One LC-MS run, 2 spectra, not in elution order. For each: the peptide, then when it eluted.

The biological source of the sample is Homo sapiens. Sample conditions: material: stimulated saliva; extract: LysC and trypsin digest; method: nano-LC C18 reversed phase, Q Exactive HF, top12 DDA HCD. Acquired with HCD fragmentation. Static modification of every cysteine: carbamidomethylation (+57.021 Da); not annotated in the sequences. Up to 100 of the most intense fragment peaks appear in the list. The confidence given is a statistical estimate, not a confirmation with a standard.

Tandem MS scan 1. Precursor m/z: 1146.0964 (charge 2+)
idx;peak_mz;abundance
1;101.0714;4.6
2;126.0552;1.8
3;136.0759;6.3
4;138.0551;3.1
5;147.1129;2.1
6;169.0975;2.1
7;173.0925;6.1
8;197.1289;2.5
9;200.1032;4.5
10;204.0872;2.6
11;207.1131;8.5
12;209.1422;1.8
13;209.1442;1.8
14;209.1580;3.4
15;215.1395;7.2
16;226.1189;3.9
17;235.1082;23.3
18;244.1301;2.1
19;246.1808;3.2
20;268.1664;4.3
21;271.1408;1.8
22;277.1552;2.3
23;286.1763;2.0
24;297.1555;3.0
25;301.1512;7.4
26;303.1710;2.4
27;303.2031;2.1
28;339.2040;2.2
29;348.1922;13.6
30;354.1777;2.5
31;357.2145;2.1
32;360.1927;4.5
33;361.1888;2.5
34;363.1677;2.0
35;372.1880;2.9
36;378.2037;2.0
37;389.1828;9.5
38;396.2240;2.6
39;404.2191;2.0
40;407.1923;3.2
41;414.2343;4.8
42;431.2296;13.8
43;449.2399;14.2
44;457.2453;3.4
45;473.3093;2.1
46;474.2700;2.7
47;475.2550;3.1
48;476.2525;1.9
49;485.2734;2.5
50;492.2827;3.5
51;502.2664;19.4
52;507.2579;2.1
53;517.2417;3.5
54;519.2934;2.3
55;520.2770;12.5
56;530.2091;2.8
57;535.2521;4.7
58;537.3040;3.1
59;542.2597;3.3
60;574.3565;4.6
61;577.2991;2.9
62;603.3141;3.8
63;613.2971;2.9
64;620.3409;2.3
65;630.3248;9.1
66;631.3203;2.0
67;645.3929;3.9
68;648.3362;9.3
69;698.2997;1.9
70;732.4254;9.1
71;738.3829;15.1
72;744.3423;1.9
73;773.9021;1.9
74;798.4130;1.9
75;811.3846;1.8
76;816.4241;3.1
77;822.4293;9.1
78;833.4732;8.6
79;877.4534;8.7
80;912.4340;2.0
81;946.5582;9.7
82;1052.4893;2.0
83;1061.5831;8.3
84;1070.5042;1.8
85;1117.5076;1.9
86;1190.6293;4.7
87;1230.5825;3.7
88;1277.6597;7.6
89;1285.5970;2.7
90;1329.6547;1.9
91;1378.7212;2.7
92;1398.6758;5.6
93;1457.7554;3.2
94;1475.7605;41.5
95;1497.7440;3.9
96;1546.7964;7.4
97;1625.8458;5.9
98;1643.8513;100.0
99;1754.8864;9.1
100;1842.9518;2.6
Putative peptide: AYLTAQPAPTSEDLTSATNIVK (0.99)
Marked peaks: 101.07 imm. Q, 136.08 imm. Y, 147.11 y1, 169.10 internal PA, 173.09 internal TA, 197.13 internal LT-H2O, 200.10 internal AQ, 207.11 a2, 215.14 internal LT, 226.12 internal QP, 235.11 b2, 246.18 y2, 268.17 internal LTA-H2O, 277.16 internal YL, 286.18 internal LTA, 297.16 internal AQP, 301.15 internal TAQ, 348.19 b3, 360.19 internal YLT-H2O, 378.20 internal YLT, 414.23 internal LTAQ, 431.23 b4-H2O, 449.24 b4, 473.31 y4, 492.28 a5, 502.27 b5-H2O, 520.28 b5, 530.21 internal PTSED, 574.36 y5, 620.34 a6, 630.32 b6-H2O, 645.39 y6, 648.34 b6, 732.43 y7, 738.38 y14++, 773.90 y15++, 798.41 b8-H2O, 816.42 b8, 822.43 y16++, 833.47 y8, 877.45 y17-H2O++, 946.56 y9, 1061.58 y10, 1190.63 y11, 1277.66 y12, 1457.76 y14-H2O, 1475.76 y14, 1546.80 y15, 1625.85 y16-H2O, 1643.85 y16, 1754.89 y17-NH3, 1842.95 y18
Elution time: 122.3 minutes

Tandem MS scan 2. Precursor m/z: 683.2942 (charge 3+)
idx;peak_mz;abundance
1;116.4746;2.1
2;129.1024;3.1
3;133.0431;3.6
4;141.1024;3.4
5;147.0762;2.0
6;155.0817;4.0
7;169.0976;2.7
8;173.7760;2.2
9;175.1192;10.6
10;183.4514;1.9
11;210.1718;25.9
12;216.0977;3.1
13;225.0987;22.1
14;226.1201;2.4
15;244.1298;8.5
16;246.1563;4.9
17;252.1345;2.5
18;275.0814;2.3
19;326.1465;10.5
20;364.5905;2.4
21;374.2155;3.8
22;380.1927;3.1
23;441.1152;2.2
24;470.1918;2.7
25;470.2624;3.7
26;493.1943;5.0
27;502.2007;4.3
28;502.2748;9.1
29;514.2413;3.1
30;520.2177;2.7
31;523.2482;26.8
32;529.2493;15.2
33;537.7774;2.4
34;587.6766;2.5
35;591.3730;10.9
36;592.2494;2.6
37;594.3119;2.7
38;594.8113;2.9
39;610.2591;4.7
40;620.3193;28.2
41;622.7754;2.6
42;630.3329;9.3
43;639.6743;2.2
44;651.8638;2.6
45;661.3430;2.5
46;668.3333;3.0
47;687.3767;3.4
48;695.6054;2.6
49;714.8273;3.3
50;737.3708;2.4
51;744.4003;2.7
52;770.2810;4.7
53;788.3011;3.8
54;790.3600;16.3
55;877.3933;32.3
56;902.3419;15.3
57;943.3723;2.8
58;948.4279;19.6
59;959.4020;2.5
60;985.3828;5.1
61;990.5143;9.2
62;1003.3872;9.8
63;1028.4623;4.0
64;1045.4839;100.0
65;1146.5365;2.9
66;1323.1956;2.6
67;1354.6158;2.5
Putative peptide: SHTAGSSCNTPASCQQQAR (0.99)
Marked peaks: 133.04 imm. C(cam), 141.10 internal PA-CO, 169.10 internal PA, 175.12 y1, 216.10 internal NT, 225.10 b2, 246.16 y2, 275.08 internal CN, 326.15 b3, 374.22 y3, 493.19 b10-H2O++, 502.20 b10++, 502.27 y4, 514.24 y9-H2O++, 523.25 y9++, 610.26 b7-H2O, 630.33 y5, 770.28 b8-H2O, 788.30 b8, 790.36 y6, 877.39 y7, 902.34 b9, 948.43 y8, 985.38 b10-H2O, 1003.39 b10, 1028.46 y9-NH3, 1045.48 y9, 1146.54 y10
Elution time: 21.2 minutes